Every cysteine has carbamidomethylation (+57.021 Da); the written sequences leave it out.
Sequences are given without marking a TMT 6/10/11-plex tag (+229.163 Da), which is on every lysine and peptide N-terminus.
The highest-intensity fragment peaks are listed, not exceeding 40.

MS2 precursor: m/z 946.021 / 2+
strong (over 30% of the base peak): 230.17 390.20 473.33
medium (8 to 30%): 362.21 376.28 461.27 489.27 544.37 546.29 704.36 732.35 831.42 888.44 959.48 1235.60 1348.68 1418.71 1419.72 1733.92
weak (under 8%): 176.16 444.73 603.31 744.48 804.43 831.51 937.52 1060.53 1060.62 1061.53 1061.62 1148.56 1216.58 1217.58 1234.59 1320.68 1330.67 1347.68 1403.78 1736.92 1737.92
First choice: CVGGEVGATSSLAPK
P(correct): 99%
Modifications: only the fixed ones; Intensity explained: 79%; Bond coverage: 14 of 14; Taxon: Drosophila melanogaster; Measured neutral mass: 1890.027 Da; Residues whose order the peaks leave open: none
Fragment ions:
230.17 → tag ion
362.21 → a1
376.28 → y1
390.20 → b1
461.27 → a2
473.33 → y2
489.27 → b2
544.37 → y3
546.29 → b3
603.31 → b4
704.36 → a5
732.35 → b5
744.48 → y5
831.42 → b6
831.51 → y6
888.44 → b7
959.48 → b8
1060.53 → b9
1060.62 → y9
1061.53 → b9 isotope
1061.62 → y9 isotope
1216.58 → b11-H2O
1234.59 → b11
1235.60 → b11 isotope
1347.68 → b12
1418.71 → b13

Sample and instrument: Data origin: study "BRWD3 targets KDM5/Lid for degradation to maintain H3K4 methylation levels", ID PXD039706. Derived from Drosophila melanogaster. Cleaved with trypsin. The spectra come from Orbitrap Fusion, and fragmentation was by HCD.